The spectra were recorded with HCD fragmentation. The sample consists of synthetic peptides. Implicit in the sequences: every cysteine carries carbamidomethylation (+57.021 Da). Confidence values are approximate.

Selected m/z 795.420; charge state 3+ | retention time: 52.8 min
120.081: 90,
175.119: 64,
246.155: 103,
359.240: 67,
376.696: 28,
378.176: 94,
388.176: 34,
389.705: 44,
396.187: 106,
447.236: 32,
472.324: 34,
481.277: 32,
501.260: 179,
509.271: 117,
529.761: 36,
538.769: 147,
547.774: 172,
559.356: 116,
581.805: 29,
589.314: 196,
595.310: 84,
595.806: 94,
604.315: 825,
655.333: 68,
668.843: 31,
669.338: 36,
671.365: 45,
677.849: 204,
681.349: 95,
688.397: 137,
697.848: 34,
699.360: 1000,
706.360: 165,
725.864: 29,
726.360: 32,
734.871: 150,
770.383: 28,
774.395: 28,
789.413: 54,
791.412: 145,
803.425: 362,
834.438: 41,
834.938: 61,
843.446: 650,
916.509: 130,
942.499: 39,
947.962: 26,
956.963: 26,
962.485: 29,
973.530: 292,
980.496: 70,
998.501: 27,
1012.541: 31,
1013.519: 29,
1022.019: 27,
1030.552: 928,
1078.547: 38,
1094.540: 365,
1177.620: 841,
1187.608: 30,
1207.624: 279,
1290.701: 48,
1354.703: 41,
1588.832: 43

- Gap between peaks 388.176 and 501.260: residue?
  The gap comes to 113.084. The residue that fits is leucine or isoleucine (L/I), residue mass 113.084.

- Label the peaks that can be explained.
  Imm-F = 120.081; y1+ = 175.119; y2+ = 246.155; y3+ = 359.240; b3+ = 388.176; b7-H2O++ = 389.705; int(PPSN) = 396.187; b8++ = 447.236; y4+ = 472.324; b4+ = 501.260; int(PPSNI) = 509.271; b10-H2O++ = 538.769; b10++ = 547.774; y5+ = 559.356; y11++ = 589.314; b11-H2O++ = 595.310; b11-NH3++ = 595.806; b11++ = 604.315; b12-H2O++ = 668.843; b12-NH3++ = 669.338; y6-NH3+ = 671.365; b12++ = 677.849; b6-H2O+ = 681.349; y6+ = 688.397; b13-NH3++ = 697.848; b6+ = 699.360; b13++ = 706.360; b14-H2O++ = 725.864; b14-NH3++ = 726.360; b14++ = 734.871; p-H2O+++ = 789.413; b15++ = 791.412; y7+ = 803.425; y16-H2O++ = 834.438; y16-NH3++ = 834.938; y16++ = 843.446; y8+ = 916.509; y18++ = 942.499; b18-H2O++ = 947.962; b18++ = 956.963; b9-H2O+ = 962.485; y9+ = 973.530; b9+ = 980.496; y10-H2O+ = 1012.541; y10+ = 1030.552; b10+ = 1094.540; y11+ = 1177.620; b11+ = 1207.624; y12+ = 1290.701; b12+ = 1354.703; y15+ = 1588.832

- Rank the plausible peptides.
  RACLPTPPSNIFGGLDESLLAR
P(correct): 0.99

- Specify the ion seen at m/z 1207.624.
  The ion b11+ gives the peak at m/z 1207.624; it corresponds to the first 11 residues (RACLPTPPSNI), charge 1+.